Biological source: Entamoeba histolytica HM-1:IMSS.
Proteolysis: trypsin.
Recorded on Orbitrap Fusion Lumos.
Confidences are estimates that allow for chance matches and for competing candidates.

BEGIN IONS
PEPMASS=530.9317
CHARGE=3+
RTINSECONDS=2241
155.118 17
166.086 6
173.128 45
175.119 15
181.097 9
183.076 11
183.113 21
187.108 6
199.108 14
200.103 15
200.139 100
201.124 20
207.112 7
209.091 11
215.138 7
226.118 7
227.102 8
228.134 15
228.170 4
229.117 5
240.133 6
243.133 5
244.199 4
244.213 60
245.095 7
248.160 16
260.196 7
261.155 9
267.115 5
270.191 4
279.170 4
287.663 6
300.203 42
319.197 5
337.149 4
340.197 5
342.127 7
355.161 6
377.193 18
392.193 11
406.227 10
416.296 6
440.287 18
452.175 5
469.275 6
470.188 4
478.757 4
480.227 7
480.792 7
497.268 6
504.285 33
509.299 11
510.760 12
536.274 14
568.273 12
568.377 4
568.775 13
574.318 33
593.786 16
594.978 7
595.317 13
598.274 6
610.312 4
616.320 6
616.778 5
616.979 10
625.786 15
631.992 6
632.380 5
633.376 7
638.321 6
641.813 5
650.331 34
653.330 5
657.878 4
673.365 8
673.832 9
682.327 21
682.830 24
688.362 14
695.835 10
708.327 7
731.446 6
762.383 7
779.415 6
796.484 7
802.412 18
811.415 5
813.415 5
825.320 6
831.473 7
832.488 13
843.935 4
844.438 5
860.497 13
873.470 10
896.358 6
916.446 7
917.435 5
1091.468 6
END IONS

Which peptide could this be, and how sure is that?
1. NILDDM(+15.99)GKNPASATK (prob. 99%)

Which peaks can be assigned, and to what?
200.139	a2
228.134	b2
248.160	y2
287.663	y6(2+)
319.197	y3
340.197	int KNP
406.227	y4
478.757	y10-64(2+)
510.760	y10(2+)
536.274	y11-64(2+)
568.273	y11(2+)
568.775	y11(2+) 13C
574.318	y6
593.786	y12-64(2+)
616.778	y12-18(2+)
625.786	y12(2+)
650.331	y13-64(2+)
682.327	y13(2+)
682.830	y13(2+) 13C
688.362	y7
873.470	y9